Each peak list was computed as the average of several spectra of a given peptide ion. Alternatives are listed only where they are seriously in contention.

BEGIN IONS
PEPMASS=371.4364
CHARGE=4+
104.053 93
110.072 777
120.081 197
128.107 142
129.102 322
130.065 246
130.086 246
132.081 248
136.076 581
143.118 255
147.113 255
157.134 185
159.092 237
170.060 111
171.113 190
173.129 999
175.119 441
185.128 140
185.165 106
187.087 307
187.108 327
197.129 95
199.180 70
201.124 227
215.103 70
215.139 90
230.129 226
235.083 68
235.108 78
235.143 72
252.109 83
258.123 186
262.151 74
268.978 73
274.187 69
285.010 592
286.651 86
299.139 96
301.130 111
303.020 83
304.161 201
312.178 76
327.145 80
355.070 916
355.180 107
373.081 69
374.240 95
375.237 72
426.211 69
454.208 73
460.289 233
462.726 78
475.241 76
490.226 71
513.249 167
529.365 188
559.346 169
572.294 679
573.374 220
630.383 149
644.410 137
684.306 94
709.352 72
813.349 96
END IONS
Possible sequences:
- AWSITTNHPYHR | 99%
Mods: none
Calculated mass: 1481.7164 Da
Explained intensity: 28%
Source protein: Ribosomal RNA large subunit methyltransferase H (rlmH, P0A8I8)
Peak identities: immonium H at 110.072 | immonium Y at 136.076 | y1+ at 175.119 | a2+ at 230.129 | b2+ at 258.123 | y4++ at 286.651 | y2+ at 312.178 | b3-H2O+ at 327.145 | y5++ at 355.180 | y7-NH3++ at 454.208 | y7++ at 462.726 | y3+ at 475.241 | y8++ at 513.249 | y4+ at 572.294 | y5+ at 709.352

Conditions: Source species: Escherichia coli. Dissociation method: HCD.